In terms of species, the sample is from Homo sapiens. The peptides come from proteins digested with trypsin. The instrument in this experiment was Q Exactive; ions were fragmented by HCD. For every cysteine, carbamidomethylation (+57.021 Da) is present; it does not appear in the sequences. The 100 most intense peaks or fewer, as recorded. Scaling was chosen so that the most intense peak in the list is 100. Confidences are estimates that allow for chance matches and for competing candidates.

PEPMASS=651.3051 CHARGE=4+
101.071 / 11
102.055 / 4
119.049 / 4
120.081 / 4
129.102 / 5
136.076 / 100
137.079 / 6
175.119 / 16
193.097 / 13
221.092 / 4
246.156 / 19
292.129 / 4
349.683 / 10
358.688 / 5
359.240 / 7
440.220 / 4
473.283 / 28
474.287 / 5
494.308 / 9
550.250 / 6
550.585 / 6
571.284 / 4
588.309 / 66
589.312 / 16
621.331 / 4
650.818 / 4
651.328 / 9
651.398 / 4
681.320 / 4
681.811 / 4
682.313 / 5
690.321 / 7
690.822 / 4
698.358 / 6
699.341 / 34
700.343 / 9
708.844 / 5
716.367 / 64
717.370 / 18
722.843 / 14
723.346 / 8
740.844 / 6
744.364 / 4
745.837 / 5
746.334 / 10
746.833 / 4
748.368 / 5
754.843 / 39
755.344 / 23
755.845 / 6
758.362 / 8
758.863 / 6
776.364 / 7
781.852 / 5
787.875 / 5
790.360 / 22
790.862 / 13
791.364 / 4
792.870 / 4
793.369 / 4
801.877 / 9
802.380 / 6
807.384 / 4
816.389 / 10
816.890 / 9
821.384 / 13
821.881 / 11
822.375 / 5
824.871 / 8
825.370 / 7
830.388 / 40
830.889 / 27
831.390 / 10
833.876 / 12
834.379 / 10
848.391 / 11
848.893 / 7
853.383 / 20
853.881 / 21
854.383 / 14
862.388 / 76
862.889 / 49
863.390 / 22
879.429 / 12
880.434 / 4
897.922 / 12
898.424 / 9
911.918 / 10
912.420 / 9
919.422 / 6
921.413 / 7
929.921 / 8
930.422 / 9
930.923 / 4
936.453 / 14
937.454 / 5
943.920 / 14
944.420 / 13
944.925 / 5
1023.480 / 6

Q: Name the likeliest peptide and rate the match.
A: QM[+15.9949]RELEDRFASEASGYQDNIAR
Confidence: 99%

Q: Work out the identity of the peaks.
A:
mz,ion
101.071,a1
102.055,imm(E)
120.081,imm(F)
136.076,imm(Y)
137.079,imm(Y) isotope
175.119,y1
193.097,int(GY-CO)
221.092,int(GY)
246.156,y2
292.129,int(YQ)
349.683,y6-H2O++
358.688,y6++
359.240,y3
440.220,y7++
473.283,y4
474.287,y4 isotope
571.284,y5-NH3
588.309,y5
589.312,y5 isotope
681.320,y18+++
681.811,b11-NH3++
682.313,y13-H2O++
690.321,b11++
690.822,b11++ isotope
698.358,y6-H2O
699.341,y6-NH3
700.343,y6-NH3 isotope
716.367,y6
717.370,y6 isotope
745.837,b12-H2O++
746.334,b12-NH3++
746.833,b12-NH3++ isotope
754.843,b12++
755.344,b12++ isotope
755.845,b12++ 2nd isotope
776.364,y20+++
781.852,b13-NH3++
790.360,b13++
790.862,b13++ isotope
791.364,b13++ 2nd isotope
824.871,b14-H2O++
825.370,b14-H2O++ isotope
833.876,b14++
834.379,b14++ isotope
853.383,b15-H2O++
853.881,b15-H2O++ isotope
854.383,b15-H2O++ 2nd isotope
862.388,b15++
862.889,b15++ isotope
863.390,b15++ 2nd isotope
879.429,y7
880.434,y7 isotope
919.422,y8-NH3
936.453,y8
937.454,y8 isotope
943.920,b16++
944.420,b16++ isotope
944.925,b16++ 2nd isotope
1023.480,y9